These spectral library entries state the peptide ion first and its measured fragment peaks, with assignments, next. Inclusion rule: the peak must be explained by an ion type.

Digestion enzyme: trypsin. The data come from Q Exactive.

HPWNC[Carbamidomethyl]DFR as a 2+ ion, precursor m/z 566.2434
BEGIN PEAKS
110.072		100.0 = Imm-H
112.088		7.4 = Imm-R-NH3
120.081		42.5 = Imm-F
158.092		6.8 = y1-NH3
175.119		41.3 = y1
235.119		42.8 = b2
322.187		85.9 = y2
403.185		7.0 = b3-H2O
557.238		35.8 = parent-H2O++
711.284		34.5 = y5
792.287		33.4 = b6-H2O
897.367		36.3 = y6
994.417		48.8 = y7
END PEAKS
Probability: 99%

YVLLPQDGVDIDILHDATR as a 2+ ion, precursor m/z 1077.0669
BEGIN PEAKS
136.076		15.2 = Imm-Y
175.119		3.8 = y1
198.125		2.6 = internal PQ-CO
226.119		11.9 = internal PQ
227.176		2.9 = internal LL
235.143		23.4 = a2
263.139		100.0 = b2
341.146		13.4 = internal PQD
347.204		11.8 = y3
376.223		67.6 = b3
462.233		4.4 = y4
497.234		2.8 = internal PQDGV
599.289		12.6 = y5
612.261		8.5 = internal PQDGVD
712.372		14.3 = y6
775.887		3.5 = y14-NH3++
824.412		3.5 = y15-NH3++
825.452		20.4 = y7
832.917		33.9 = y15++
833.417		54.4 = y15++ isotope
889.460		3.5 = y16++
940.481		13.5 = y8
1053.563		19.6 = y9
1168.589		13.8 = y10
1324.693		20.1 = y12
1439.712		13.0 = y13
1646.829		3.2 = y15-H2O
1664.830		59.2 = y15
1665.829		73.0 = y15 isotope
END PEAKS
Probability: 99%

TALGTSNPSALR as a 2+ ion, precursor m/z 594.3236
BEGIN PEAKS
112.087		4.3 = Imm-R-NH3
145.097		53.3 = a2
171.113		4.8 = internal LG
173.092		79.0 = b2
175.119		25.8 = y1
446.272		6.7 = y4
543.325		63.7 = y5
657.369		17.5 = y6
744.399		40.1 = y7
845.442		20.8 = y8
884.457		8.6 = y9-H2O
902.468		100.0 = y9
1015.560		31.2 = y10
END PEAKS
Probability: 99%

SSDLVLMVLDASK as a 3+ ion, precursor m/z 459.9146
BEGIN PEAKS
104.053		81.3 = Imm-M
129.102		76.3 = y1-H2O
130.086		40.4 = y1-NH3
147.077		10.8 = a2
147.113		52.4 = y1
175.071		12.1 = b2
185.165		26.7 = internal LV-CO
201.123		43.0 = internal DL-CO
203.122		11.8 = internal MV-CO
213.159		33.5 = internal LV
216.134		8.8 = y2-H2O
229.118		43.9 = internal DL
231.115		9.3 = internal MV
234.145		50.7 = y2
272.086		28.3 = b3-H2O
290.097		64.7 = b3
305.180		56.3 = y3
316.148		9.0 = internal SDL
328.186		15.2 = internal DLV
375.185		13.5 = a4
385.175		8.4 = b4-H2O
403.181		65.7 = b4
420.207		65.5 = y4
474.254		11.5 = a5
484.238		15.2 = b5-H2O
502.249		48.5 = b5
533.294		100.0 = y5
615.331		12.6 = b6
632.359		78.0 = y6
763.399		47.5 = y7
END PEAKS
Probability: 99%